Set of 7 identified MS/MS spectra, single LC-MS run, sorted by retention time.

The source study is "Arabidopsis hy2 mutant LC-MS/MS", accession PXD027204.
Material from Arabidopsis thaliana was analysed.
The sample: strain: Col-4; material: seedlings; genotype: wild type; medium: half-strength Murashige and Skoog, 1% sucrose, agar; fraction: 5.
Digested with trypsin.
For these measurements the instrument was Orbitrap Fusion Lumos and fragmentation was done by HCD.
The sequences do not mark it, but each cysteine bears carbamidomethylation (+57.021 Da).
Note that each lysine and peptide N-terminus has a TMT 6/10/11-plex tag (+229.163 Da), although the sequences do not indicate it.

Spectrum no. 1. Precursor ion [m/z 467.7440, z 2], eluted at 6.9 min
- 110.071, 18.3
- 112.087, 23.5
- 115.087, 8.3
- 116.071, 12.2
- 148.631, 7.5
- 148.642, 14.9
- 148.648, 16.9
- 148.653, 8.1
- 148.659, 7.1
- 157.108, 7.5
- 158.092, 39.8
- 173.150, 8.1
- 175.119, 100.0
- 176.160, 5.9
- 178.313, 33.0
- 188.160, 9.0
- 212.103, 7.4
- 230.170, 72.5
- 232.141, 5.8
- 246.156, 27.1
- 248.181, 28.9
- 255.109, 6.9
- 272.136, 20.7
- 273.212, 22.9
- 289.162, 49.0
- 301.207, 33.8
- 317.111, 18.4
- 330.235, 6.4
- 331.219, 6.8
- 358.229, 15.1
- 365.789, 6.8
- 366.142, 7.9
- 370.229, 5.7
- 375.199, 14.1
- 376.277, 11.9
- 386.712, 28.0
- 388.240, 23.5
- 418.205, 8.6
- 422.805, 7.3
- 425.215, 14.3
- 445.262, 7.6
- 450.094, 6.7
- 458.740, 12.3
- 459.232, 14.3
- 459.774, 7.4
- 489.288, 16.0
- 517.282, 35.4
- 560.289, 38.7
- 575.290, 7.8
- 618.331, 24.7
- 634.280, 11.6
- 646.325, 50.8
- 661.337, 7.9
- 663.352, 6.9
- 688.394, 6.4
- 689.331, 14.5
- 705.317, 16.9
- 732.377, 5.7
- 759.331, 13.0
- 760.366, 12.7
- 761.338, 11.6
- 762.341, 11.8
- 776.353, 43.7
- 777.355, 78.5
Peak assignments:
y1 +R 175.12
y2 +A 246.16
y3 +E 375.20
y6 +GSD 634.28
b1 +A 301.21
b2 +G 358.23
b3 +S 445.26
b4 +D 560.29
b5 +E 689.33
b6 +A 760.37
y1-H2O 157.11
y1-NH3 158.09
a1 273.21
a2 330.24
a5 661.34
a6 732.38
prec-H2O²⁺ 458.74
prec-NH3²⁺ 459.23
Imm-R-NH3 112.09
whole tag 230.17
Best hit: AGSDEAR
Posterior probability: 98%
Not ruled out: n/a
Calculated mass: 933.4719 Da
Error: +1.7 ppm
Neutral mass: 933.473 Da

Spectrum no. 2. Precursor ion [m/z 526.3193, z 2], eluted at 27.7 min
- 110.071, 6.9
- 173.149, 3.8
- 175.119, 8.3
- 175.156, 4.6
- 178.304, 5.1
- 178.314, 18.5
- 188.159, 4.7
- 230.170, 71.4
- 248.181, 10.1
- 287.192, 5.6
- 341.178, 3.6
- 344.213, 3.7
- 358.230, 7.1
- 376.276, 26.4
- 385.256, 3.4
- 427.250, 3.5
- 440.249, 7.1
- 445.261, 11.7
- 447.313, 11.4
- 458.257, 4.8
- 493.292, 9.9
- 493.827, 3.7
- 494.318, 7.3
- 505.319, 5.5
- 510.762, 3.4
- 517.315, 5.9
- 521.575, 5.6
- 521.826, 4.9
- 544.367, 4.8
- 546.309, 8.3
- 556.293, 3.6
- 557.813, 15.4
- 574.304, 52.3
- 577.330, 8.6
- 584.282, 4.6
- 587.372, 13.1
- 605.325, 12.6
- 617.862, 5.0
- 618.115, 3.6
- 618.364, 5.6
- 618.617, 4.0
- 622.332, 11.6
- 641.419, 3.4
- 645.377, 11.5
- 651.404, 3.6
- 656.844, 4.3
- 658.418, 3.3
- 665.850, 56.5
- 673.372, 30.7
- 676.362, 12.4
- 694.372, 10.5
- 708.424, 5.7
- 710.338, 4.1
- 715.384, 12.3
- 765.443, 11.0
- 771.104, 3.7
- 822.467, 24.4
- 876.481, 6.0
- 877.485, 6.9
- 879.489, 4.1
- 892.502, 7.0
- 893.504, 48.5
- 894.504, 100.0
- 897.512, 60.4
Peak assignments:
y1 +K 376.28
y2 +A 447.31
y4 +GF 651.40
y5 +G 708.42
y6 +G 765.44
b1 +G 287.19
b2 +G 344.21
b4 +GG 458.26
b5 +F 605.33
b6 +A 676.36
b4-H2O 440.25
a5 577.33
prec-H2O²⁺ 517.32
whole tag 230.17
Best hit: GGGGFAK
Posterior probability: 90%
Not ruled out: n/a
Calculated mass: 1050.6228 Da
Error: +1.2 ppm
Neutral mass: 1050.624 Da

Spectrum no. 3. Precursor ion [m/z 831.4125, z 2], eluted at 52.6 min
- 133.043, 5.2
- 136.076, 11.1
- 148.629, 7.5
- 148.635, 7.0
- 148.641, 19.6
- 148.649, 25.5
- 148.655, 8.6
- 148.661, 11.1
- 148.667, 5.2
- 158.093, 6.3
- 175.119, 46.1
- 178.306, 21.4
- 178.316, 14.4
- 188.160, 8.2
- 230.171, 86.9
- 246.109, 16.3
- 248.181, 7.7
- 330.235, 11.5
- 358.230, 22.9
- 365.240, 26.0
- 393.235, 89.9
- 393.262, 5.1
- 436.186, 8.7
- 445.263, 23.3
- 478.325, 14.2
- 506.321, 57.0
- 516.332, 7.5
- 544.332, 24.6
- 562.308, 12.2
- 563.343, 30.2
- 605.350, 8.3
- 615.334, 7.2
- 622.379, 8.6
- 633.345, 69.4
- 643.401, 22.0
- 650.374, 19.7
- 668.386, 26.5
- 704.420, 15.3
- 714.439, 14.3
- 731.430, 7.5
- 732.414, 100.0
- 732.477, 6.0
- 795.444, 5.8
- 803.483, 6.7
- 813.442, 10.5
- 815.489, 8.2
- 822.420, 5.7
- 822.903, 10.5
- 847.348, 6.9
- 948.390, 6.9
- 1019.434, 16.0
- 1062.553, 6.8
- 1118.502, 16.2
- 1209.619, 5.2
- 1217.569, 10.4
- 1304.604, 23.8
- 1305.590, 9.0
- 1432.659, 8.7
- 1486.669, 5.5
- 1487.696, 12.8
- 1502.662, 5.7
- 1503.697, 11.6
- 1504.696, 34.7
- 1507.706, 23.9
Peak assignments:
y1 +R 175.12
y6 847.35
y7 +T 948.39
y8 +A 1019.43
y9 +V 1118.50
y10 +V 1217.57
y11 +S 1304.60
b1 +Q 358.23
b2 +S 445.26
b3 +V 544.33
b4 +V 643.40
b5 +A 714.44
b6 +T 815.49
b8 +CS 1062.55
b9 +F 1209.62
b11 +YD 1487.70
y1-NH3 158.09
y3-NH3 436.19
a1 330.24
a3 516.33
prec-H2O²⁺ 822.42
prec-NH3²⁺ 822.90
Imm-C(cam) 133.04
Imm-Y 136.08
whole tag 230.17
Best hit: QSVVATCSFYDR
Posterior probability: 99%
Not ruled out: n/a
Calculated mass: 1660.8082 Da
Error: +1.4 ppm
Neutral mass: 1660.810 Da

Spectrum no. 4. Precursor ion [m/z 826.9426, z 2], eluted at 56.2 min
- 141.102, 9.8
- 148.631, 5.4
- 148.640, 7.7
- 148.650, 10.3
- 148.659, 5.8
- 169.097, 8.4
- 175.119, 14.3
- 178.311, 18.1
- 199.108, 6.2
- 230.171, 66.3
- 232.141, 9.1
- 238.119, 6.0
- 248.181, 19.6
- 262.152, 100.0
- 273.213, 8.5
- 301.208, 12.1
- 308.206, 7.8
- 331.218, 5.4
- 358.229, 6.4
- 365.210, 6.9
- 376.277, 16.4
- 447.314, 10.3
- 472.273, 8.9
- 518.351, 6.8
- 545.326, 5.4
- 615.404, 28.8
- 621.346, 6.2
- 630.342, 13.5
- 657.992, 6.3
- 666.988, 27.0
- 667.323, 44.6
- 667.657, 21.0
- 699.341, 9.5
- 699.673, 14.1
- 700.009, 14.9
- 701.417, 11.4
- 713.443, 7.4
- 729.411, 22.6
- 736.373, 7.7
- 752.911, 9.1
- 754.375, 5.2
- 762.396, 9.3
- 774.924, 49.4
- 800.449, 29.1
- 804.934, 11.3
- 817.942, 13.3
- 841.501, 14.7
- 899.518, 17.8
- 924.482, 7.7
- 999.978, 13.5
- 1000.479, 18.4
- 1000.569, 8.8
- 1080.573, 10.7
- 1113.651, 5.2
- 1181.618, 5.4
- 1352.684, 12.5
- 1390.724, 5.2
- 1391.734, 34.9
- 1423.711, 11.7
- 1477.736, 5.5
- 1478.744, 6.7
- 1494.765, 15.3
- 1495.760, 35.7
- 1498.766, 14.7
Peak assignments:
y1 +R 175.12
y2 +S 262.15
y6 754.38
y8 +AV 924.48
y10 +GV 1080.57
y11 +T 1181.62
y13 +GN 1352.68
b1 +A 301.21
b2 +G 358.23
b3 +N 472.27
b5 +TG 630.34
b6 +V 729.41
b7 +A 800.45
b8 +V 899.52
b9 +T 1000.57
b10 +L 1113.65
b12 +YD 1391.73
a1 273.21
a6 701.42
prec-H2O²⁺ 817.94
whole tag 230.17
Best hit: AGNTGVAVTLYDSR
Posterior probability: 99%
Not ruled out: n/a
Calculated mass: 1651.8732 Da
Error: -1.6 ppm
Neutral mass: 1651.871 Da

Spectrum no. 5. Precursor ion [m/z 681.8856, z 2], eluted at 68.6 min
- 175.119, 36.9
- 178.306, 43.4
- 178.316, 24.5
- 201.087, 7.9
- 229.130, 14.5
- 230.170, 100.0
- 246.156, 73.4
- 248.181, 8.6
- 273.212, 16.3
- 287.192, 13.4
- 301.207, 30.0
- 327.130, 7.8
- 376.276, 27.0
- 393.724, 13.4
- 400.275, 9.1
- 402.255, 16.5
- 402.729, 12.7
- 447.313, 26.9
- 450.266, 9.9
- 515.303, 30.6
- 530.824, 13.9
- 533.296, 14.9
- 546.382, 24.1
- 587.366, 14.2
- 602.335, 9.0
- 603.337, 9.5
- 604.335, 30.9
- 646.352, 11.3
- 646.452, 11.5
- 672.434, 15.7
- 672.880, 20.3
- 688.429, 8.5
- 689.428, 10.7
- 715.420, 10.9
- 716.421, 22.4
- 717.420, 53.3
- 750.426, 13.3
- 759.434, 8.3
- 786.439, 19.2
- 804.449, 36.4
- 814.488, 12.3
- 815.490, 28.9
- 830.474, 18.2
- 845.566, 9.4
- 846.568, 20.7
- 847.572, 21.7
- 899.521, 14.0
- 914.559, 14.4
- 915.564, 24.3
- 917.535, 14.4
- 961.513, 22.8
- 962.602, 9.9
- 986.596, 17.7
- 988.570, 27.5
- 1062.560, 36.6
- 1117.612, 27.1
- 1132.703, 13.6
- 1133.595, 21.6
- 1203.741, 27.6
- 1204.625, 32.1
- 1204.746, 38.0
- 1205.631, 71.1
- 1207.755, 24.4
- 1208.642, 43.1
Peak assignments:
y1 +R 175.12
y2 +A 246.16
y6 646.35
y7 +L 759.43
y8 +A 830.47
y9 +M 961.51
y10 +T 1062.56
b1 +A 301.21
b2 +T 402.26
b3 +M 533.30
b4 +A 604.34
b5 +L 717.42
b6 +S 804.45
b7 +L 917.54
b8 +A 988.57
b9 +E 1117.61
y2-NH3 229.13
b6-H2O 786.44
b7-H2O 899.52
a1 273.21
prec-H2O²⁺ 672.88
whole tag 230.17
Best hit: ATMALSLAEAR
Posterior probability: 99%
Not ruled out: n/a
Calculated mass: 1361.7540 Da
Error: +2.0 ppm
Neutral mass: 1361.757 Da
Likely interfering peptide: GIDSLVVAK, 2+, precursor 680.44. Ions: y1 376.28, b2 400.28, y2 447.31, b3 515.30, y3 546.38, b4 602.34, b5 715.42, b6 814.49, y6 845.57

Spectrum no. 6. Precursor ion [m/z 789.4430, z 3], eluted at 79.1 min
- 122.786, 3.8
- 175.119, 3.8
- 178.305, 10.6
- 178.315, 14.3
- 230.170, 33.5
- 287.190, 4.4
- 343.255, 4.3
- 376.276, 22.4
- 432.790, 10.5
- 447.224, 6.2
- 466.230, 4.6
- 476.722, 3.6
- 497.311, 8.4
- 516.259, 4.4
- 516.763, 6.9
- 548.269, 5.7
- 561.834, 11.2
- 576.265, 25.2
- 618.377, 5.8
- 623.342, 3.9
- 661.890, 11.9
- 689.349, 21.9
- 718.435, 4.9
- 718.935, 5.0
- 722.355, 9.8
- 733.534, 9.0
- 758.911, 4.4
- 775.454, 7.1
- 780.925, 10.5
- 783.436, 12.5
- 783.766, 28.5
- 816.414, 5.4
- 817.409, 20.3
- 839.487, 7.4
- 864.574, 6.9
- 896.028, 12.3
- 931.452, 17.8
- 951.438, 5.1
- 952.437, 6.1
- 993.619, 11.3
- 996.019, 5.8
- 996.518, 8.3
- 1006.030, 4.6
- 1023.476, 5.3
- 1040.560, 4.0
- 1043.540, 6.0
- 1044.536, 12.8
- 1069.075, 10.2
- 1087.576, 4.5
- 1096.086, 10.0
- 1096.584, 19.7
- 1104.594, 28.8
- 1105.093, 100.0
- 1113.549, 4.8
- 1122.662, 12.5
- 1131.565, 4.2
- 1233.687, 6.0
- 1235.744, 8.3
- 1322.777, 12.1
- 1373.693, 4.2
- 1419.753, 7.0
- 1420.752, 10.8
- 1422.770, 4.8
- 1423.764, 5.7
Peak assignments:
y1 +K 376.28
y2 +K 733.53
y3 +M 864.57
y3²⁺ 432.79
y4 +E 993.62
y4²⁺ 497.31
y5 +E 1122.66
y5²⁺ 561.83
y6 +L 1235.74
y6²⁺ 618.38
y7 +S 1322.78
y7²⁺ 661.89
y8²⁺ +L 718.44
y9²⁺ +N 775.45
y10²⁺ +Q 839.49
y11²⁺ +L 896.03
y13²⁺ +CE 1040.56
b1 +G 287.19
b2 +C 447.22
b3 +E 576.27
b4 +L 689.35
b5 +Q 817.41
b6 +N 931.45
b7 +L 1044.54
b8 +S 1131.57
b10 +LE 1373.69
b13²⁺ +EMK 996.02
b8-H2O 1113.55
a3 548.27
prec-H2O³⁺ 783.44
prec-NH3³⁺ 783.77
whole tag 230.17
y8²⁺ 13C 718.94
b13²⁺ 13C 996.52
Best hit: GCELQNLSLEEMKK
Posterior probability: 99%
Not ruled out: n/a
Calculated mass: 2365.2954 Da
Error: +5.0 ppm
Neutral mass: 2365.307 Da

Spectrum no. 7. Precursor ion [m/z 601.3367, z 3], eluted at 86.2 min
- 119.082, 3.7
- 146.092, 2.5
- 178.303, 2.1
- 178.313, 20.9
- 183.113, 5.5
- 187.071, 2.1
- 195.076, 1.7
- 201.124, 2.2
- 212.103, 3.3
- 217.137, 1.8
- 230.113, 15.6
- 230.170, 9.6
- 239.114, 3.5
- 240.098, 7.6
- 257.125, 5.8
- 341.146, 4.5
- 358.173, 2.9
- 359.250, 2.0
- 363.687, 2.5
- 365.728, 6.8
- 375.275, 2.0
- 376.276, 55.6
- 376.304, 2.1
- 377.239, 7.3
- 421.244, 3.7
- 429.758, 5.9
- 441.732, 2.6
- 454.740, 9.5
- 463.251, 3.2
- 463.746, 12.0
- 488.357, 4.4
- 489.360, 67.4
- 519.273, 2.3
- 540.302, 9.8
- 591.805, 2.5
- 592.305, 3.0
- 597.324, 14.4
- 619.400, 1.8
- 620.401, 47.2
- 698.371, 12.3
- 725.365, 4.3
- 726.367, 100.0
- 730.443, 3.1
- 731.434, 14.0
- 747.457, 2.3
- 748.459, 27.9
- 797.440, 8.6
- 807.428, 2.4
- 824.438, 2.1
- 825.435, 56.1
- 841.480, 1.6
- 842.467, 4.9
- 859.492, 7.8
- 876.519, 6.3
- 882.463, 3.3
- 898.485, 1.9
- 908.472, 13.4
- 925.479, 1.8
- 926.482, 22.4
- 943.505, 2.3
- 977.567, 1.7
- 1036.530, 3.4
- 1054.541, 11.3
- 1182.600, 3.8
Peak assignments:
y1 +K 376.28
y2 +L 489.36
y3 +M 620.40
y4 +Q 748.46
y5 +Q 876.52
y6 +T 977.57
b1 +F 377.24
b2 +Y 540.30
b3 +G 597.32
b4 +E 726.37
b5 +V 825.44
b6 +T 926.48
b7 +Q 1054.54
b8 +Q 1182.60
y1-NH3 359.25
y4-NH3 731.43
y5-NH3 859.49
b5-H2O 807.43
b6-H2O 908.47
b7-H2O 1036.53
a4 698.37
a5 797.44
a6 898.49
int(VT-H2O) 183.11
int(GE) 187.07
int(VT) 201.12
int(TQ-H2O) 212.10
int(TQ) 230.11
int(QQ) 257.13
int(TQQ) 358.17
whole tag 230.17
Best hit: FYGEVTQQMLK
Posterior probability: 99%
Not ruled out: n/a
Calculated mass: 1800.9850 Da
Error: +1.8 ppm
Neutral mass: 1800.988 Da